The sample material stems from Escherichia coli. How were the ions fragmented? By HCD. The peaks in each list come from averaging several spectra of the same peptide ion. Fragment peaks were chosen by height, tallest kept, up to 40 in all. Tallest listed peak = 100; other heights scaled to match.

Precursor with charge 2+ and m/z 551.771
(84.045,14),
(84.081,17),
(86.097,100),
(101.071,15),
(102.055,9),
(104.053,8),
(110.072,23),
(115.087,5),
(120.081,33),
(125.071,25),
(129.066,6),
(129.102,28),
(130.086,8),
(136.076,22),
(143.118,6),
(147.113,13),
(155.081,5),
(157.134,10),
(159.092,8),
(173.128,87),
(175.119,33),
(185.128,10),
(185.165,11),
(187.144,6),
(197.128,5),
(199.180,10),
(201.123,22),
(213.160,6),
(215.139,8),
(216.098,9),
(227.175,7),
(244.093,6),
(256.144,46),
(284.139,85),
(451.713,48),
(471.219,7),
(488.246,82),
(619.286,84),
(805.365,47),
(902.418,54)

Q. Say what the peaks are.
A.
y1+ +R 175.119
y4+ +PSE 488.246
y5+ +M 619.286
y6+ +W 805.365
y7+ +P 902.418
y7++ 451.713
b2+ +TV 201.123
y4-NH3+ 471.219
a2+ 173.128
VP internal 197.128
PW-CO internal 256.144
PW internal 284.139
imm. E-H2O 84.045
imm. E 102.055
imm. M 104.053
imm. W 159.092

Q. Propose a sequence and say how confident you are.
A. TVPWMPSER
How sure: near certain

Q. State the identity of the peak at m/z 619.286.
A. The peak at m/z 619.286 is the ion y5+, which here means the last 5 residues (MPSER), charge 1+.

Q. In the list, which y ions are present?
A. y1, y4, y5, y6 and y7.

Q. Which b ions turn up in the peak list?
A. b2.